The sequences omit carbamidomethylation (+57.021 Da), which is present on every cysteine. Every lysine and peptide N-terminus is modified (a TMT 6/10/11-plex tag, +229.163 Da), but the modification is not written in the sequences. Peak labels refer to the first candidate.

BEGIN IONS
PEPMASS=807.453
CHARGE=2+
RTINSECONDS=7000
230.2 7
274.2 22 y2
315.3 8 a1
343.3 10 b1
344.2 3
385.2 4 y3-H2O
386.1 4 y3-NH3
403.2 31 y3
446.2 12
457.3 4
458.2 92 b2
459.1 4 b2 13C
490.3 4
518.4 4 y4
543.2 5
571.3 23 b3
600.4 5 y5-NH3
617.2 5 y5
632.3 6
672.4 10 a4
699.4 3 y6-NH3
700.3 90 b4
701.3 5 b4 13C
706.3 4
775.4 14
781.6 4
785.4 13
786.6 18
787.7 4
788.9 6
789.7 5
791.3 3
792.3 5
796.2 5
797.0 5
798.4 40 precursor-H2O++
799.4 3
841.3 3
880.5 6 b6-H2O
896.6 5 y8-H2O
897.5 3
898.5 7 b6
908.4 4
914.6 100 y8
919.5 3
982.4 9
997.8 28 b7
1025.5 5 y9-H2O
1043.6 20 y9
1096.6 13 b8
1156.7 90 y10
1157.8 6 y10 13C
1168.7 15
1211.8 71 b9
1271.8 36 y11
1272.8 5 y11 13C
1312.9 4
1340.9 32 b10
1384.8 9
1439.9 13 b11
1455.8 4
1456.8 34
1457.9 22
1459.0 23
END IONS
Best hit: LDLEPTVVDEVR - firm, 99%
Molecular formula: C68[13C]4H121N16[15N]O24
Monoisotopic mass: 1612.8875 Da
Intensity explained: 75%
Cleavages seen: 10 of 11
From protein: Tubulin alpha chain (PAPYR_3322, A0ABQ8UMB2)
Position in protein: 68-79
Neutral mass: 1612.891 Da
Cleavage: one end was not made by the enzyme
Residues the ladder does not order: P5-T6

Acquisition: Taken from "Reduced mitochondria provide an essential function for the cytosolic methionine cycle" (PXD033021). Sample from Paratrimastix pyriformis. Conditions of this sample: material: cells; tmt channels: differential centrifugation subcellular fractions (LOPIT). The enzyme used for digestion was trypsin. Acquisition details: instrument Orbitrap Fusion, fragmentation CID. Fragment masses are of low resolution, good to about 0.5 m/z.